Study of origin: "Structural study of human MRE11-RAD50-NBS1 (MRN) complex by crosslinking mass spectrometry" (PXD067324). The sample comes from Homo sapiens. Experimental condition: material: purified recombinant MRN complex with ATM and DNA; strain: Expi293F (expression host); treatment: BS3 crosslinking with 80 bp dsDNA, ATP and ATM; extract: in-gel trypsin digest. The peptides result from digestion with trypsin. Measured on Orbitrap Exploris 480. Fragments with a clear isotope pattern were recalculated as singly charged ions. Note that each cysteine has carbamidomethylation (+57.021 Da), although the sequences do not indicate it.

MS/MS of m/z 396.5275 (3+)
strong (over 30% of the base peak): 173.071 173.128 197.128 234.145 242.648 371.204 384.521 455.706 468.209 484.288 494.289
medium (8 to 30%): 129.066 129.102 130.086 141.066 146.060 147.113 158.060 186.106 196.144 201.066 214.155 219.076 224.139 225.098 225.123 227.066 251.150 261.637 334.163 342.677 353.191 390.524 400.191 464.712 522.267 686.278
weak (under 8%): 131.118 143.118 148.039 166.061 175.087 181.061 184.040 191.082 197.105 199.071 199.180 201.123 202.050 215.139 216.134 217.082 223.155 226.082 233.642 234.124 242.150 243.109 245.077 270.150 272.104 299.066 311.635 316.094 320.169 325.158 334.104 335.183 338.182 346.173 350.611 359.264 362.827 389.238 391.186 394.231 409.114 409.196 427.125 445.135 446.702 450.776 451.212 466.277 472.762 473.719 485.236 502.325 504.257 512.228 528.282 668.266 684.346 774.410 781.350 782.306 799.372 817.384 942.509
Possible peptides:
#1 QLEDW[+31.9898]LHSK - 90%
PTMs: dioxidation on W5
Bond coverage: 6 of 8
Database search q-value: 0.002
Observed mass: 1186.561 Da
Stretches of unproven order: Q1-L2, D4-W5
Ions assigned: 147.113 [y(1)]; 234.145 [y(2)]; 371.204 [y(3)]; 186.106 [y(3)++]; 484.288 [y(4)]; 242.648 [y(4)++]; 409.196 [y(6)++]; 473.719 [y(7)++]; 242.150 [b(2)]; 129.102 [y(1)-H2O]; 130.086 [y(1)-NH3]; 216.134 [y(2)-H2O]; 353.191 [y(3)-H2O]; 466.277 [y(4)-H2O]; 233.642 [y(4)-H2O++]; 684.346 [y(5)-H2O]; 342.677 [y(5)-H2O++]; 400.191 [y(6)-H2O++]; 464.712 [y(7)-H2O++]; 224.139 [b(2)-H2O]; 225.123 [b(2)-NH3]; 468.209 [b(4)-H2O]; 686.278 [b(5)-H2O]; 512.228 [b(8)-H2O++]; 214.155 [a(2)]; 390.524 [p-H2O+++]; 320.169 [internal LHS-H2O]; 338.182 [internal LHS]